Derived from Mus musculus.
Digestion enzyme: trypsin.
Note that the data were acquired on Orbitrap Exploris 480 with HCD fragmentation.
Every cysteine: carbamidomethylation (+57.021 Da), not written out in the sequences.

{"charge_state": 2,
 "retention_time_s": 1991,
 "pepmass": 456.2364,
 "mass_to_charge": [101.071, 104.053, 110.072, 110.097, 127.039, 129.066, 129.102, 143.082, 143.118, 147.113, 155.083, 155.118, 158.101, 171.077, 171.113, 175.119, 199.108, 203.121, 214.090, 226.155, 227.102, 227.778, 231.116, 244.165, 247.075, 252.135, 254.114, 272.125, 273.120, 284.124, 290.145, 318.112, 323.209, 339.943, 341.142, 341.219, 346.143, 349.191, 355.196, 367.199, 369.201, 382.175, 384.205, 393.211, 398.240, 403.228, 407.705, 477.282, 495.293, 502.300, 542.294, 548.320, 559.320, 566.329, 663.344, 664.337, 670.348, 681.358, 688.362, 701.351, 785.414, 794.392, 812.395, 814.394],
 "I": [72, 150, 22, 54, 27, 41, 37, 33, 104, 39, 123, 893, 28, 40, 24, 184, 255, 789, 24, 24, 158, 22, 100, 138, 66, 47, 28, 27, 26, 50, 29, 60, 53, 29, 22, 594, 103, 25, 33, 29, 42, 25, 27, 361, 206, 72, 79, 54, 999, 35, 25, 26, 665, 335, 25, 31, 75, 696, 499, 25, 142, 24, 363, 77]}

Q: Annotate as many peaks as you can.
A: y1 +K at 147.113, y2 +P at 244.165, y3 +P at 341.219, y4 +G at 398.240, y5 +P at 495.293, y6 +A at 566.329, y7 +D at 681.358, y8 +M at 812.395, b2 +VM at 231.116, b3 +D at 346.143, y1-H2O at 129.102, y2-H2O at 226.155, y3-H2O at 323.209, y7-H2O at 663.344, y7-NH3 at 664.337, y8-H2O at 794.392, a2 at 203.121, int PG at 155.083, int MD at 247.075, int PGP at 252.135, int DAP at 284.124, int MDA at 318.112, Imm-M at 104.053

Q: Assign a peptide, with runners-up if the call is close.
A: VMDAPGPPK
Confidence in the match: 99%